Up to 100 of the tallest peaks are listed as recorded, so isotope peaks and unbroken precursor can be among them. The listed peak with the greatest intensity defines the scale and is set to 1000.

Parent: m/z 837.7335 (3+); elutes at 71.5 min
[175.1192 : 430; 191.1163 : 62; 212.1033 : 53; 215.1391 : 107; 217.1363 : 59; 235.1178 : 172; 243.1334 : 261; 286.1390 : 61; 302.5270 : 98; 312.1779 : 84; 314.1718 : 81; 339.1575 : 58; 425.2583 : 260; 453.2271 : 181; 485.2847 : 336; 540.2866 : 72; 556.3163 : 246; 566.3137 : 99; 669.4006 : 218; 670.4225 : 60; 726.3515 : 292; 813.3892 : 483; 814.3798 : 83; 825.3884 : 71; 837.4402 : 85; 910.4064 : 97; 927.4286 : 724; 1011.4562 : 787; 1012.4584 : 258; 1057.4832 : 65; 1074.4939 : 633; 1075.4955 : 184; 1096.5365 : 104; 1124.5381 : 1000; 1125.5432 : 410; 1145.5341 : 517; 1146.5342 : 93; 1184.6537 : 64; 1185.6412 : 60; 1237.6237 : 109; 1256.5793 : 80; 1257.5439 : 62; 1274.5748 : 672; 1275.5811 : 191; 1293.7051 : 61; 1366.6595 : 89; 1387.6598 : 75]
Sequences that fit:
#1 IMAHLSGDEGLIEAFNSGEDLHR [99%]
Modifications: none | Monoisotopic mass: 2510.1860 Da | Precursor error: -2.9 ppm | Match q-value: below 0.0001 | Protein: DNA polymerase I (polA, A0A4Y4B5C0) | Protein positions: 661-683 | Precursor neutral mass: 2510.179 Da | Residues whose order the peaks leave open: I1-H4, S6-D8, E9-G10, G18-E19
Annotated peaks: 175.1192 -> y1 | 215.1391 -> IE-CO internal | 217.1363 -> a2 | 243.1334 -> IE internal | 312.1779 -> y2 | 314.1718 -> IEA internal | 425.2583 -> y3 | 453.2271 -> b4 | 540.2866 -> y4 | 566.3137 -> b5 | 726.3515 -> y6 | 813.3892 -> y7 | 825.3884 -> b8 | 910.4064 -> y8-NH3 | 927.4286 -> y8 | 1011.4562 -> b10 | 1012.4584 -> b10 isotope | 1074.4939 -> y9 | 1075.4955 -> y9 isotope | 1124.5381 -> b11 | 1125.5432 -> b11 isotope | 1145.5341 -> y10 | 1146.5342 -> y10 isotope | 1237.6237 -> b12 | 1257.5439 -> y11-NH3 | 1274.5748 -> y11 | 1275.5811 -> y11 isotope | 1366.6595 -> b13 | 1387.6598 -> y12

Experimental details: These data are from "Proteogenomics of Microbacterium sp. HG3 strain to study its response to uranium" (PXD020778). The sample originates from Microbacterium sp. Proteins were cut into peptides with trypsin. Instrument: Q Exactive HF.